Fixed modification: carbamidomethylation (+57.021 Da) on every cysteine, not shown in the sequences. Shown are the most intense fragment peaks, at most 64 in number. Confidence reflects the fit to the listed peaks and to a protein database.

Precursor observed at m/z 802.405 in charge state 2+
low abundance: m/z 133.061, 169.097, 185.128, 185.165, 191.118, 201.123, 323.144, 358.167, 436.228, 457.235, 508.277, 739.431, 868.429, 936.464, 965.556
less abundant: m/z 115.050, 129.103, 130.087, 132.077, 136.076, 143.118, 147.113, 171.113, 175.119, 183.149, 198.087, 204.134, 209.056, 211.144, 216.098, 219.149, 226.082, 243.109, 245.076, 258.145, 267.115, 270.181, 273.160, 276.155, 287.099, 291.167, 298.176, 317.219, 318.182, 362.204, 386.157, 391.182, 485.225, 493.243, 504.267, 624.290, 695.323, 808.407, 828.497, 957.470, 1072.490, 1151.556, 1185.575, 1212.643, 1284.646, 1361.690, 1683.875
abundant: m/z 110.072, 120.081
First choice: NQPLSQQIAMMASGK, probability 0.90
Mods: none
Bonds covered: 11 of 14
Source protein: ATP-dependent helicase brm (LOC118262304, A0A2H1W267)
Residues: 356-370
Precursor neutral mass: 1602.795 Da
Fragment assignments:
mz,ion
129.103,y1-H2O+
130.087,y1-NH3+
147.113,y1+
204.134,y2+
226.082,b2-NH3+
243.109,b2+
273.160,y3-H2O+
291.167,y3+
362.204,y4+
493.243,y5+
624.290,y6+
695.323,y7+
808.407,y8+
936.464,y9+
1151.556,y11+
1361.690,y13+

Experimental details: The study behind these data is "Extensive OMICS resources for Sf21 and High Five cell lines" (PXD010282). Species in the dataset: Spodoptera frugiperda and Trichoplusia ni. The sample: strain: Sf21; material: cells; extract: tryptic peptides, high pH reversed-phase prefractionated; method: MaxQuant Andromeda peak list, HCD FTMS. The peptides come from proteins digested with trypsin. The peak lists were processed by MaxQuant, which moves fragments of known charge to their 1+ m/z.